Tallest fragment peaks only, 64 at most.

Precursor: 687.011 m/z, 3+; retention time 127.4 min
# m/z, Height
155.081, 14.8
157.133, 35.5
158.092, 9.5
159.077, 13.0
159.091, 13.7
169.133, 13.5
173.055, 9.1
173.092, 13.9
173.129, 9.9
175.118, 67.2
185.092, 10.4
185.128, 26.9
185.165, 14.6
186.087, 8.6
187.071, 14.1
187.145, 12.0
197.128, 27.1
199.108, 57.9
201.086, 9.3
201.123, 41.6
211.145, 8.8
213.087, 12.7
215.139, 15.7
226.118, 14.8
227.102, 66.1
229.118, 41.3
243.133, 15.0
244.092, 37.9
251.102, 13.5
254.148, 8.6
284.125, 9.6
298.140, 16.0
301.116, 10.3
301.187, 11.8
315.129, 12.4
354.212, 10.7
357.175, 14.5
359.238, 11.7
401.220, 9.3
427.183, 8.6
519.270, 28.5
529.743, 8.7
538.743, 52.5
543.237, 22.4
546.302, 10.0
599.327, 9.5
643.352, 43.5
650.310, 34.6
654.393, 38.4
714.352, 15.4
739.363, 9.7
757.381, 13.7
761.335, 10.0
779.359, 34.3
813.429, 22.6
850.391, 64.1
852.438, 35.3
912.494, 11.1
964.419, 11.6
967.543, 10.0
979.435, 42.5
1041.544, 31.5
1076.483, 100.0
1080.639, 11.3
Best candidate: LDGQEILTLPEAEMC(+57.02)ALR (prob. 0.98)
Modified residues: carbamidomethylation on C15; Molecular formula: C87H147N23O30S2; Intensity explained: 66%; Bonds covered: 10 of 17; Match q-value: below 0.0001
Ion assignments: 157.133 -> internal AL-CO, 158.092 -> y1-NH3, 173.055 -> internal DG, 173.092 -> internal EA-CO, 175.118 -> y1, 185.128 -> internal AL, 186.087 -> internal GQ, 187.145 -> internal LT-CO, 197.128 -> internal LT-H2O, 199.108 -> internal PE-CO, 201.086 -> internal EA, 201.123 -> a2, 211.145 -> internal LP, 215.139 -> internal LT, 227.102 -> internal PE, 229.118 -> b2, 243.133 -> internal EI, 298.140 -> internal PEA, 301.116 -> internal DGQ, 315.129 -> internal GQE, 359.238 -> y3, 427.183 -> internal PEAE, 519.270 -> y4, 529.743 -> y9-H2O^2, 538.743 -> y9^2, 543.237 -> b5, 650.310 -> y5, 761.335 -> y6-H2O, 779.359 -> y6, 850.391 -> y7, 852.438 -> b8-H2O, 979.435 -> y8, 1076.483 -> y9

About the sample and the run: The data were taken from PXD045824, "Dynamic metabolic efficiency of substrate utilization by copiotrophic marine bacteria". The study covers Alteromonas macleodii and Ruegeria pomeroyi DSS-3. The sample: strain: DSS-3; material: cells; medium: acetate. Digestion protease: trypsin. The instrument was Orbitrap Fusion.